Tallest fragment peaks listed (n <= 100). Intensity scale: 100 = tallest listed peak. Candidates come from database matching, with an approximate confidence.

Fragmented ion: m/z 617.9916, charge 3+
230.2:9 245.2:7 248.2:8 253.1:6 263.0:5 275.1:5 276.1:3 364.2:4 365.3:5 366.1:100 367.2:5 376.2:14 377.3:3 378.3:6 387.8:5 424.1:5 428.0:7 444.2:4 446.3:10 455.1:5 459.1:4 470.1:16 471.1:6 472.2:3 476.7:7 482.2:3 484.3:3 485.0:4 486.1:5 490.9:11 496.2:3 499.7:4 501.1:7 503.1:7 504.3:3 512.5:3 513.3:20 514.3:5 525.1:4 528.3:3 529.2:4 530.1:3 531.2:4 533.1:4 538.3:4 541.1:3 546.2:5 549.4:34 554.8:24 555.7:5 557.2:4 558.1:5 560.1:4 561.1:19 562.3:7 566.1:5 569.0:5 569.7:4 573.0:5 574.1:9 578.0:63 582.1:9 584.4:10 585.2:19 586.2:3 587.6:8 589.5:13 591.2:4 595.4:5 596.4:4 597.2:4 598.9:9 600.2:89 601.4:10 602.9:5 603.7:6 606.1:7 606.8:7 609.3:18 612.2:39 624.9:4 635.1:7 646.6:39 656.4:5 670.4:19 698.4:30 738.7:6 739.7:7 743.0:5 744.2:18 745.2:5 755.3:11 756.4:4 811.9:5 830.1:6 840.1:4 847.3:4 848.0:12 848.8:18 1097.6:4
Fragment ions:
mz,ion
376.2,y1
513.3,y2
584.4,y3
744.2,y4
1097.6,y8
549.4,y8^2
578.0,y9^2
646.6,y10^2
424.1,b2
561.1,b3
698.4,b4
755.3,b5
490.9,b8^2
554.8,b9^2
670.4,b11^2
446.3,b7-H2O^2
612.2,precursor-H2O^3
377.3,y1+i
514.3,y2+i
745.2,y4+i
756.4,b5+i
Best candidate: (tmt)-HGHHGPGAQC(cam)AHK(tmt)
Match probability: 99%
PTMs: a TMT 6/10/11-plex tag on the N-terminus, carbamidomethylation on C10 and a TMT 6/10/11-plex tag on K13
Elemental formula: C73[13C]8H124N26[15N]2O20S
Monoisotopic mass: 1850.9476 Da
Mass error: +2.9 ppm
Bonds covered: 9 of 12
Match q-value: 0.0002
Source protein: Dolichyl-diphosphooligosaccharide--protein glycosyltransferase subunit STT3B (STT3B, Q8TCJ2)
Protein positions: 31-43
Order not fixed by the main ion series: H1-G2, P6-A8

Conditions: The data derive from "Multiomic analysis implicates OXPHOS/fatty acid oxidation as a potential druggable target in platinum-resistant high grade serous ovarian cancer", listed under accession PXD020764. Organism: Homo sapiens. Protease used: trypsin. How were the spectra acquired? On Orbitrap Fusion, using CID. Fragments were measured at unit resolution, so match them within 0.5 m/z.